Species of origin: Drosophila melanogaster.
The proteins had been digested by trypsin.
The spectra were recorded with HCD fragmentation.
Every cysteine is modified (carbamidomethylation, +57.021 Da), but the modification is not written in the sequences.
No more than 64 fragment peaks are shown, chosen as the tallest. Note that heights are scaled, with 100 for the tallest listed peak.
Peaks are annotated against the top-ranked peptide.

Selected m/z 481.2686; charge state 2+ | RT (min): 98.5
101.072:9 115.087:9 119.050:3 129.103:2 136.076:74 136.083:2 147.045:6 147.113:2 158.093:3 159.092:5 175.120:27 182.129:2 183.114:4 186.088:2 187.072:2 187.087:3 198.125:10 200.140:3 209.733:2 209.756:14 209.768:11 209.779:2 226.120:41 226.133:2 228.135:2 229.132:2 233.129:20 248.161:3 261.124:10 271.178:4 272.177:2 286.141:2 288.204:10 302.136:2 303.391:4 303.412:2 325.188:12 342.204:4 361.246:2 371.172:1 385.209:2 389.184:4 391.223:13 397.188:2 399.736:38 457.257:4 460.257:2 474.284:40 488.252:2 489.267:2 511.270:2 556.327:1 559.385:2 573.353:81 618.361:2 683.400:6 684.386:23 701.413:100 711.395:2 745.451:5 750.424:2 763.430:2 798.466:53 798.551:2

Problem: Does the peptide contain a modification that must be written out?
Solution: No modifications to list.

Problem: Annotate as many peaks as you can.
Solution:
y1	175.12
y2	288.20
y3	474.28
y4	573.35
y5	701.41
y6	798.47
y6++	399.74
b2	261.12
b3	389.18
b4	488.25
y1-NH3	158.09
y2-NH3	271.18
y3-NH3	457.26
y4-NH3	556.33
y5-NH3	684.39
y6-NH3++	391.22
b3-H2O	371.17
a2	233.13
a4	460.26
int PQ-CO	198.13
int QV-CO	200.14
int PQ	226.12
int QV	228.14
int PQV	325.19
int PQVW	511.27
imm Q	101.07
imm Y	136.08
imm W	159.09

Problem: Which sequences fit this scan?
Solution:
1. YPQVWLR (0.99)

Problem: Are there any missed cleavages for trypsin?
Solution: There are none.